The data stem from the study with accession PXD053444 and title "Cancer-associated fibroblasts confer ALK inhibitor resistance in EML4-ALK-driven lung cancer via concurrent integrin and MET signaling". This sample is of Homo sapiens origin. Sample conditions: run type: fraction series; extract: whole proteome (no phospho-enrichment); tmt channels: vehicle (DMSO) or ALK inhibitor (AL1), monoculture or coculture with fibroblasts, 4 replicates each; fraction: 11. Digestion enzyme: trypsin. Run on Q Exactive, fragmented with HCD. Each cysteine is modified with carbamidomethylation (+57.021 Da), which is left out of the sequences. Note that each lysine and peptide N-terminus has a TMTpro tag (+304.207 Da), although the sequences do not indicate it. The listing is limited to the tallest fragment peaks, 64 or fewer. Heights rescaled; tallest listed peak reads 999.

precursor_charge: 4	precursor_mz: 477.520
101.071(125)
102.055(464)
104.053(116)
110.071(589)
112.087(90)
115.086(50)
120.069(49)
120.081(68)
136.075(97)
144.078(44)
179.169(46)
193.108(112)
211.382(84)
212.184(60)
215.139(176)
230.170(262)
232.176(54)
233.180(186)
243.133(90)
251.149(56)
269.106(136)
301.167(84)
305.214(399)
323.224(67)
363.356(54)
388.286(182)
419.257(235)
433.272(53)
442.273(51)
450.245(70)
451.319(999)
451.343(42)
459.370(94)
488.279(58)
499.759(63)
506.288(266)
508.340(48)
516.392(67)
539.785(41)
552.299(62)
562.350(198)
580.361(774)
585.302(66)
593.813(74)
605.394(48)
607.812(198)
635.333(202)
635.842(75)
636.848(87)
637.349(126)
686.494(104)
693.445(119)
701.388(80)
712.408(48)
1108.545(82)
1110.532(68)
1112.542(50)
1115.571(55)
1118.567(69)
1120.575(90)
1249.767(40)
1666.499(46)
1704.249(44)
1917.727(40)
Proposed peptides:
- NSEQARSHLEK (confident, 99%)
Modified residues: only the fixed ones
Elemental formula: C68[13C]14H137N21[15N]4O26
Matched intensity: 59%
Protein: MAU2 chromatid cohesion factor homolog (MAU2, Q9Y6X3)
Fragment matches: 101.07 -> Q immonium; 102.06 -> E immonium; 110.07 -> H immonium; 112.09 -> R-NH3 immonium; 215.14 -> int LE-CO; 243.13 -> int LE; 251.15 -> int HL; 305.21 -> whole tag; 419.26 -> b1; 451.32 -> y1; 488.28 -> b2-H2O; 506.29 -> b2; 562.35 -> y2-H2O; 580.36 -> y2; 607.81 -> b8(2+); 635.33 -> b3; 693.45 -> y3; 701.39 -> y9(2+)